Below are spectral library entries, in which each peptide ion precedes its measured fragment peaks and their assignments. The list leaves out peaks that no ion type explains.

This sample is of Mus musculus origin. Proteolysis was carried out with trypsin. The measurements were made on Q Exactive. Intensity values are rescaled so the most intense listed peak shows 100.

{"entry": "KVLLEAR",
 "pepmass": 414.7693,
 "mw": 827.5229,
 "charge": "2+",
 "mz_values": [72.082,84.045,84.082,86.097,101.108,102.056,112.087,175.119,211.144,228.170,246.157,375.197,406.255,488.283,601.367,700.436],
 "intensity_values": [57,12,100,87,10,12,5,22,7,5,19,5,6,11,40,20],
 "ann": ["imm. V","imm. E-H2O","imm. K-NH3","imm. L/I","a1+","imm. E","imm. R-NH3","y1+","b2-NH3+","b2+","y2+","y3+","parent-NH3++","y4+","y5+","y6+"]}
Posterior probability: 0.98

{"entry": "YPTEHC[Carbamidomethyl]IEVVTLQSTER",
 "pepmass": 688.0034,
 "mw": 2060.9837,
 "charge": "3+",
 "mz_values": [175.119,187.145,201.124,215.140,304.163,394.654,451.198,492.242,515.716,603.280,620.299,733.388,834.436,933.499,1030.434,1129.507],
 "intensity_values": [32,48,18,28,11,7,10,41,35,22,56,48,100,32,25,22],
 "ann": ["y1+","internal TL-CO","internal VT","internal TL","y2+","b6++","b7++","y4+","b8++","y5-NH3+","y5+","y6+","y7+","y8+","b8+","b9+"]}
Posterior probability: 0.99